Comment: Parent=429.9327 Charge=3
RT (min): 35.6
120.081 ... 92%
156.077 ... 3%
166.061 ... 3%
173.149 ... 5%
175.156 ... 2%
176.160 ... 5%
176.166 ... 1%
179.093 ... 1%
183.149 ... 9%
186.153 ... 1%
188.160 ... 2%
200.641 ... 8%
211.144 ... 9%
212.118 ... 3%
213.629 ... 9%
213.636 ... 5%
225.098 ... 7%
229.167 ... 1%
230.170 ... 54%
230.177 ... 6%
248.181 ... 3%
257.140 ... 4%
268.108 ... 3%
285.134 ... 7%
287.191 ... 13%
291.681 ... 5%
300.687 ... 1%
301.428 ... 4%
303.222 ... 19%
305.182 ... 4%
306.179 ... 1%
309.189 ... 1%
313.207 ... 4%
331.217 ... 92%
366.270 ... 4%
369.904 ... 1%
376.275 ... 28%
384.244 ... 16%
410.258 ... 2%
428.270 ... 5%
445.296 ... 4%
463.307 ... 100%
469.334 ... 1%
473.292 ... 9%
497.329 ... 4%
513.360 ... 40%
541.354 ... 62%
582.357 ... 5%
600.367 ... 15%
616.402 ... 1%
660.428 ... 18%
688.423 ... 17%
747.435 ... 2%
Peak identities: {"376.275": "y(1) +K(+229.16)", "463.307": "y(2) +S", "600.367": "y(3) +H", "300.687": "y(3)++", "747.435": "y(4) +F", "331.217": "b(1) +(+229.16)-T", "428.270": "b(2) +P", "541.354": "b(3) +L", "688.423": "b(4) +F", "445.296": "y(2)-H2O", "582.357": "y(3)-H2O", "291.681": "y(3)-H2O++", "410.258": "b(2)-H2O", "303.222": "a(1)", "513.360": "a(3)", "660.428": "a(4)", "183.149": "internal PL-CO", "211.144": "internal PL", "225.098": "internal HS", "257.140": "internal FH-CO", "285.134": "internal FH", "120.081": "imm. F", "230.170": "whole tag"}
Call: (+229.16)-TPLFHSK(+229.16)
How sure: 99%
Modified residues: a TMT 6/10/11-plex tag on the N-terminus and a TMT 6/10/11-plex tag on K7; Precursor error: +0.8 ppm; Backbone bonds with an ion: 6 of 6; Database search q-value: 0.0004; Protein: Semaphorin-7A (Sema7a, Q9QUR8); Protein's organism: Mus musculus; Measured neutral mass: 1286.776 Da; Order not fixed by the main ion series: none

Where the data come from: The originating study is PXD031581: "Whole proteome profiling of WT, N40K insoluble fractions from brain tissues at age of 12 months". The material is from Mus musculus. Conditions of this sample: run type: fraction series; material: hippocampus; time: 12 months of age; extract: RIPA-insoluble fraction (8 M urea, 2% SDS); tmt mix: wild type and N40K transgenic; fraction: 30. Cleaved with trypsin. Instrument used: Q Exactive HF. Fragmentation used: HCD.